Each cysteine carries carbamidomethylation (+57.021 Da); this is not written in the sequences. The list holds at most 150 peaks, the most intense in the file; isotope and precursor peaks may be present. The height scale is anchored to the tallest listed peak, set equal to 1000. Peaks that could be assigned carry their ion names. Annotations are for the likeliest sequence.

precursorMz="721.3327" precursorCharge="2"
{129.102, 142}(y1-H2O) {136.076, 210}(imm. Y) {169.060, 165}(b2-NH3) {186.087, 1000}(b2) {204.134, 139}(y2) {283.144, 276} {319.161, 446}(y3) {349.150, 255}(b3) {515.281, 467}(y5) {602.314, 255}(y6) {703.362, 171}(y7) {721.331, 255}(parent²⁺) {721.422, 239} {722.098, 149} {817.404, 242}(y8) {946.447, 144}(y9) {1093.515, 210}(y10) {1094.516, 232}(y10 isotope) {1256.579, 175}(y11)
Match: GQYFENTSPVDGK, probability 0.99
Modifications: none; Chemical formula: C63H92N16O23; Calculated monoisotopic mass: 1440.6521 Da; Precursor mass error: -0.9 ppm; Neutral mass: 1440.651 Da; Stretches of unproven order: G1-Q2, P9-V10, G12-K13

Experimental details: Sample conditions: material: biological traces on historical clothing; extract: SDS-PAGE single band, trypsin digest. Protease: trypsin. Acquired on Orbitrap Astral.